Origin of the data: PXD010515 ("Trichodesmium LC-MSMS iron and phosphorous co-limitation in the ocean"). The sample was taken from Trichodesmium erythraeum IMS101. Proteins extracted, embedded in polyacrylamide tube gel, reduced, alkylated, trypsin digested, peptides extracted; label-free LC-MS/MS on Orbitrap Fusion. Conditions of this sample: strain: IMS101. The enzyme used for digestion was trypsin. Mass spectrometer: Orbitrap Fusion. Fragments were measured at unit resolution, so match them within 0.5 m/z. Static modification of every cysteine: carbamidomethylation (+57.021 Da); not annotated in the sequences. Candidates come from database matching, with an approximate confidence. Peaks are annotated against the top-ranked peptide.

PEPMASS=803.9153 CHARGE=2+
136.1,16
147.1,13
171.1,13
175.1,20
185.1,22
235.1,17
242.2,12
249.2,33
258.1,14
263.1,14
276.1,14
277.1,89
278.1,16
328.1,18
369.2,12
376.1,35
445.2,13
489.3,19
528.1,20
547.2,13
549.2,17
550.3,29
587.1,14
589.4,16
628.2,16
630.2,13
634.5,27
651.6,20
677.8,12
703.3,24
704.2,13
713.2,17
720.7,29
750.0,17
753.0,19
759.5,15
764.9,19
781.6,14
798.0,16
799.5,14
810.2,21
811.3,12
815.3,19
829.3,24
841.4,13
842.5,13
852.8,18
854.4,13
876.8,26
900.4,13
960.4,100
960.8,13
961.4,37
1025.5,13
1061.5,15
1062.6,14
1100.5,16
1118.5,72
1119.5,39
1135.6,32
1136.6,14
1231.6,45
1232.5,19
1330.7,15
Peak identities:
136.1 → imm. Y
175.1 → y1
249.2 → a2
258.1 → y2-H2O
276.1 → y2
277.1 → b2
376.1 → b3
489.3 → y4 or b4
703.3 → y6
704.2 → y6 M+1
960.4 → y8
1061.5 → y9
1100.5 → b10-H2O or y10-H2O
1118.5 → y10
1119.5 → y10 M+1
1231.6 → y11
1330.7 → y12
Rank 1: LYVLGTPCVDNVTR
Probability: 99%
Mass error: -1.5 ppm | Intensity explained: 41% | Neutral mass: 1605.816 Da | Order not shown by the fragments: L1-Y2, P7-C8, V9-V12